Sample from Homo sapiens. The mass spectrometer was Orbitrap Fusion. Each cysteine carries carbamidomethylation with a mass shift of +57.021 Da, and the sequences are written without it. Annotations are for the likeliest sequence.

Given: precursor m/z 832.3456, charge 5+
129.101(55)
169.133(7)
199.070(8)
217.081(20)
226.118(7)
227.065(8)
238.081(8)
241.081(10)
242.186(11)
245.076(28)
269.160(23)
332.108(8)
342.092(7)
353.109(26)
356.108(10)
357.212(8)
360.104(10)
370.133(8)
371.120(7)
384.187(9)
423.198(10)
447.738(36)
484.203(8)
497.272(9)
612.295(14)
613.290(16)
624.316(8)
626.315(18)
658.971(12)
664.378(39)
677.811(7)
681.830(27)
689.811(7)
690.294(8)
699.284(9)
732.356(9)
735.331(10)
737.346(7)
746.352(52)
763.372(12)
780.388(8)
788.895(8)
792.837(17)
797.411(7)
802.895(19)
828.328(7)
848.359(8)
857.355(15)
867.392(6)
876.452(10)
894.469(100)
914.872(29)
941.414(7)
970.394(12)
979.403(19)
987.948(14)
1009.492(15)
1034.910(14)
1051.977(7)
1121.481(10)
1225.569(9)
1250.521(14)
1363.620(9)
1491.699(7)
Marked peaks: 894.469 (y8), 746.352 (b13++), 664.378 (b6), 447.738 (y8++), 914.872 (y16++), 245.076 (int ED), 681.830 (b12++), 269.160 (y2), 217.081 (int ES), 802.895 (b14++), 626.315 (int PGKDLD), 792.837 (y14++), 613.290 (y11++), 1009.492 (y9), 857.355 (y15++), 1034.910 (y18-NH3++), 987.948 (b18-H3PO4++), 612.295 (y5), 242.186 (b2), 735.331 (y13++), 876.452 (y8-H2O), 360.104 (int DED), 423.198 (int DLGH), 497.272 (y4), 699.284 (int PVEEED), 1225.569 (y11), 384.187 (y3), 332.108 (int DES), 357.212 (b3), 780.388 (y7-NH3), 199.070 (int ES-H2O), 624.316 (b11++), 227.065 (int ED-H2O), 848.359 (y15-H2O++), 737.346 (b13-H2O++), 797.411 (y7), 1051.977 (b19-H3PO4++), 677.811 (y12++), 1491.699 (b13), 342.092 (int DED-H2O)
Sequences that fit:
* LKDLGHPVEEEDELES[+79.9663]GDQEDEDDESEDPGKDLDHI	very high
Mods: phosphorylation on S16 | Formula: C167H254N43O79P | Mass error: -0.0 ppm | Share of listed intensity explained: 70% | Cleavages seen: 20 of 35 | Protein: General vesicular transport factor p115 (USO1, O60763) | Residues the ladder does not order: L1-K2, L4-H6, P7-E11, E15-E20, S26-E27, G30-K31, H35-I36